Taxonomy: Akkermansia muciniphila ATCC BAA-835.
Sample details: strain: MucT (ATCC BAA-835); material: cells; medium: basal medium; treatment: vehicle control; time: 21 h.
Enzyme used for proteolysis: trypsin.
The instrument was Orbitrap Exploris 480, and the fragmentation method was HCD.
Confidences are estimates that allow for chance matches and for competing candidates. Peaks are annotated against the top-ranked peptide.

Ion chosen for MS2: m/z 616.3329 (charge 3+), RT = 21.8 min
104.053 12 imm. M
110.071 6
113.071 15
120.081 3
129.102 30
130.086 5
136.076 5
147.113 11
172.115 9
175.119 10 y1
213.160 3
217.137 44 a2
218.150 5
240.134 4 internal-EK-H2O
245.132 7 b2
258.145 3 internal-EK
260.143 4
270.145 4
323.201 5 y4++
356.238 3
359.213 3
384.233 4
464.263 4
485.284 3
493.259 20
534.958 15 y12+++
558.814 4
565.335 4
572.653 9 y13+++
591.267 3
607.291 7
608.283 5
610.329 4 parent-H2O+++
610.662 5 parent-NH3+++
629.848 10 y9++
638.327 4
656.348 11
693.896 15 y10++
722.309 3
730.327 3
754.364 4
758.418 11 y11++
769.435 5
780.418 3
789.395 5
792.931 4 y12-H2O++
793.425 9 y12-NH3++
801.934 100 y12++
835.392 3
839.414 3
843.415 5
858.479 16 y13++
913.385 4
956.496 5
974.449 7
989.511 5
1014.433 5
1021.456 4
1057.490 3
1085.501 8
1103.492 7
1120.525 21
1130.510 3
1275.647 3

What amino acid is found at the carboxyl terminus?
Arginine, written R.

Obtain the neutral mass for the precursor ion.
Neutral mass: 1845.977 Da; formula: (m/z − 1.00728) × 3.

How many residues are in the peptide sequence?
It contains 14 residues.

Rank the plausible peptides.
#1 MISEKEELLEWRKR - 0.99
Looks chimeric with: MKVLVTGGAGYIGSHTVR, 3+, precursor 616.01. Ions: 260.14 b2, 359.21 b3, 656.35 y6, 769.44 y7, 989.51 y9, 1275.65 y13